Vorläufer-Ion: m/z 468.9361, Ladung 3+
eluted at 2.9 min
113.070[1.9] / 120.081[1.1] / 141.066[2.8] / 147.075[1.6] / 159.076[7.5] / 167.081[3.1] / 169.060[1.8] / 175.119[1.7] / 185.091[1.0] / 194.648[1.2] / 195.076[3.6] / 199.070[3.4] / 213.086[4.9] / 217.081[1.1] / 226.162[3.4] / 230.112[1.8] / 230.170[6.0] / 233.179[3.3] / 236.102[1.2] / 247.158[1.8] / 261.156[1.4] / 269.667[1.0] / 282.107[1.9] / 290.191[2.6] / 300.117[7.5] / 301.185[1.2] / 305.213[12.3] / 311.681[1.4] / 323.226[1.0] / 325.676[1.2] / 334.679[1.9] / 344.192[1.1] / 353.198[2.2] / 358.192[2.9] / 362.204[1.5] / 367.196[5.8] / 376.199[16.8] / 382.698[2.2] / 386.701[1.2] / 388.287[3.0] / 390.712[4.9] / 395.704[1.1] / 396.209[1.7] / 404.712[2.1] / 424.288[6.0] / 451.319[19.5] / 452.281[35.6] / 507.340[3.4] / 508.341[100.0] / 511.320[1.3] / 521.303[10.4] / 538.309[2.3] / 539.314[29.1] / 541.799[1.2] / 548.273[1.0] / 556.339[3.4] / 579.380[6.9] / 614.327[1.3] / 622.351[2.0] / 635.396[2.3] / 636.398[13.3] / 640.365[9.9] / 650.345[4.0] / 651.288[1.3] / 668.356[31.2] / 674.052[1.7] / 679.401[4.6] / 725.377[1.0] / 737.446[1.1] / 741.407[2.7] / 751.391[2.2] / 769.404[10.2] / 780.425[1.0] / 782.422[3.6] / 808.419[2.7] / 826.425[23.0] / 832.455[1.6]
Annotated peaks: y1 +K[+304.2071] (451.319), y1 2+ (226.162), y2 +G (508.341), y3 +A (579.380), y3 2+ (290.191), y4 +G (636.398), y5 +T (737.446), b1 +[+304.2071]-F (452.281), b2 +S (539.314), b3 +E (668.356), b4 +T (769.404), b5 +G (826.425), b2-H2O (521.303), b3-H2O (650.345), b4-H2O (751.391), b5-H2O (808.419), a1 (424.288), a2 (511.320), a3 (640.365), a4 (741.407), internal TG-H2O (141.066), internal TG (159.076), internal SE-H2O (199.070), internal SE (217.081), internal TGA (230.112), Imm-F (120.081), tag ion (305.213)
Top candidate: [+304.2071]-FSETGAGK[+304.2071]
Estimated confidence: 99%
Not ruled out: -
Theoretical neutral mass: 1403.7906 Da | Mass error: -2.9 ppm | Backbone bonds with an ion: 7 of 7 | Stretches of unproven order: none

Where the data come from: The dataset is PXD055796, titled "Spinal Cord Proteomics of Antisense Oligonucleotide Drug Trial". Sample source (organism): Homo sapiens. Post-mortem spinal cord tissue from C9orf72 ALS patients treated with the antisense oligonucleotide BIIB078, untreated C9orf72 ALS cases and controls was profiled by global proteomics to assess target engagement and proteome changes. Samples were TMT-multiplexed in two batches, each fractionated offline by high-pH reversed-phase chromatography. Sample conditions: run type: fraction series; material: spinal cord tissue; extract: high-pH reversed-phase peptide fraction; fraction: 87. The peptides come from proteins digested with trypsin. Run on Orbitrap Astral, fragmented with HCD.